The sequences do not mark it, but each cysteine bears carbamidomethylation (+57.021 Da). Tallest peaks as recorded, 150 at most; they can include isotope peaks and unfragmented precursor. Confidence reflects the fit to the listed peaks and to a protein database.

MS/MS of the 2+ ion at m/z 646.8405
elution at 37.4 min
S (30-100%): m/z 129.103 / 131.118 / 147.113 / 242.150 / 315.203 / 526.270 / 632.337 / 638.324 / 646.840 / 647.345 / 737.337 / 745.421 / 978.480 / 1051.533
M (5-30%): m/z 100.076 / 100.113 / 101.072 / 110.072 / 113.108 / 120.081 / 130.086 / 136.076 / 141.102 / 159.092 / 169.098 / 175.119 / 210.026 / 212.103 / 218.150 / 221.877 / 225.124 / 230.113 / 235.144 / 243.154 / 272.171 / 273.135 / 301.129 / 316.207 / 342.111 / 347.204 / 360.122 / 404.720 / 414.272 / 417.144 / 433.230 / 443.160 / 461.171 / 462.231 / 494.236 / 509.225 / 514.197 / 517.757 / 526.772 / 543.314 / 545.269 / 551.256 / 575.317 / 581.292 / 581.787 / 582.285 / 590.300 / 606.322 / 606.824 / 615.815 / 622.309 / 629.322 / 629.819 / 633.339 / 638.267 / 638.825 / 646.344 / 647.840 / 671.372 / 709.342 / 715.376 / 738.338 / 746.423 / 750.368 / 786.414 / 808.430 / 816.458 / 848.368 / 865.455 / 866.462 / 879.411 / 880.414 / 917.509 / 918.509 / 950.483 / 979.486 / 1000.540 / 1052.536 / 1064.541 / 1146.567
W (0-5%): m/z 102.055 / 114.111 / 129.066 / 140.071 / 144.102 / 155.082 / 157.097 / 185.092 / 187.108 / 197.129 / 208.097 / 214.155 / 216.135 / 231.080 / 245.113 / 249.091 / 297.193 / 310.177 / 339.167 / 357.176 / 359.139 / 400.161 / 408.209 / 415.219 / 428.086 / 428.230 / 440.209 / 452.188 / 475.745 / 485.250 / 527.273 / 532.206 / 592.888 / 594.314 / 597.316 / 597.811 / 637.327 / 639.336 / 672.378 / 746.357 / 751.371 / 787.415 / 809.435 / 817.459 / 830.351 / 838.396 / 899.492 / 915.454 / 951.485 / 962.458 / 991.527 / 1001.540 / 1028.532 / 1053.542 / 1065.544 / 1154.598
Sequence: LQWGHQEVPAK
Conf.: 99%
Runners-up: none close
Elemental formula: C59H89N17O16
Monoisotopic mass: 1291.6673 Da
Precursor error: -0.7 ppm
Explained intensity: 57%
Bonds covered: 10 of 10
Neutral mass: 1291.666 Da
Order not fixed by the main ion series: none
Interpreted peaks:
147.113	y1
218.150	y2
315.203	y3
414.272	y4
543.314	y5
671.372	y6
808.430	y7
404.720	y7^2
865.455	y8
433.230	y8^2
1051.533	y9
526.270	y9^2
590.300	y10^2
242.150	b2
428.230	b3
485.250	b4
622.309	b5
750.368	b6
879.411	b7
440.209	b7^2
978.480	b8
1146.567	b10
129.103	y1-H2O
130.086	y1-NH3
297.193	y3-H2O
517.757	y9-NH3^2
581.292	y10-H2O^2
581.787	y10-NH3^2
225.124	b2-NH3
214.155	a2
594.314	a5
950.483	a8
638.324	parent-NH3^2
646.840	parent^2
141.102	internal PA-CO
169.098	internal PA
197.129	internal VP
339.167	internal QEV-H2O
357.176	internal QEV
452.188	internal GHQE
494.236	internal HQEV
509.225	internal QWGH
101.072	imm(Q)
102.055	imm(E)
110.072	imm(H)
159.092	imm(W)
243.154	b2 M+1
316.207	y3 M+1
526.772	y9^2 M+1
527.273	y9^2 M+2
582.285	y10-NH3^2 M+1
638.825	parent-NH3^2 M+1
647.345	parent^2 M+1
672.378	y6 M+1
751.371	b6 M+1
809.435	y7 M+1
866.462	y8 M+1
880.414	b7 M+1
951.485	a8 M+1
979.486	b8 M+1
1052.536	y9 M+1
1053.542	y9 M+2

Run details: Taxonomy: Homo sapiens. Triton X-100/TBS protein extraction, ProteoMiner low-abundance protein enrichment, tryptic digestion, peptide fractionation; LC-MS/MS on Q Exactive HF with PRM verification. Sample details: material: kidney tissue; method: LC-MS/MS, Q Exactive HF. The peptide ions were fragmented by HCD.